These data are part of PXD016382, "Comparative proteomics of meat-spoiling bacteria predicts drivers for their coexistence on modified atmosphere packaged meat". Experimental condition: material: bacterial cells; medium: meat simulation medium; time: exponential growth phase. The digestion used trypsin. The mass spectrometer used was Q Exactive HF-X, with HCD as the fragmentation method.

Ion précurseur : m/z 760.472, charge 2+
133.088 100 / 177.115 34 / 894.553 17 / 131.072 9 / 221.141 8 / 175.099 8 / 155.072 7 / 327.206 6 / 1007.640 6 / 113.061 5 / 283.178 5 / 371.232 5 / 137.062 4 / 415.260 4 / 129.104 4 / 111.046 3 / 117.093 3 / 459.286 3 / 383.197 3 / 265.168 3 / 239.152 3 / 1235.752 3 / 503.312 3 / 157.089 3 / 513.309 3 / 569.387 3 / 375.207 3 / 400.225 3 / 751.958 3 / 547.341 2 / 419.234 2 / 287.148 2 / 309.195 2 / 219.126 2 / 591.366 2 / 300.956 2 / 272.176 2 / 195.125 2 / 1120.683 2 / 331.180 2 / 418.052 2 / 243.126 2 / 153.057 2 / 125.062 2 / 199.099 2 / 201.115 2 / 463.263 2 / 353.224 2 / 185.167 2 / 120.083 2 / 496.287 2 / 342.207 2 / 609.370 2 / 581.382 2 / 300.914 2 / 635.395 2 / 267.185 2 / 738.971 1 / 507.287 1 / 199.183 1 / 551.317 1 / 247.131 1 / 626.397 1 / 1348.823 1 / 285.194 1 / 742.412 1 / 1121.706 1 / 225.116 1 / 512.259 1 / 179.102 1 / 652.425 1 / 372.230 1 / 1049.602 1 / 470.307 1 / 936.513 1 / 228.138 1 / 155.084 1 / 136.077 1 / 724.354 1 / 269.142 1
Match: [+43.0058]-KLDILPLDIALPR (prob. 35%); else another sequence or form (prob. 65%)
Observed mass: 1518.929 Da
Interpreted peaks:
894.553,y8+
1007.640,y9+
383.197,b3-NH3+
1235.752,y11+
513.309,b4+
569.387,y5+
400.225,b3+
751.958,p-NH3++
272.176,y2+
353.224,b6-H2O++
496.287,b4-NH3+
609.370,b5-NH3+
267.185,b2-H2O+
626.397,b5+
285.194,b2+
372.230,a3+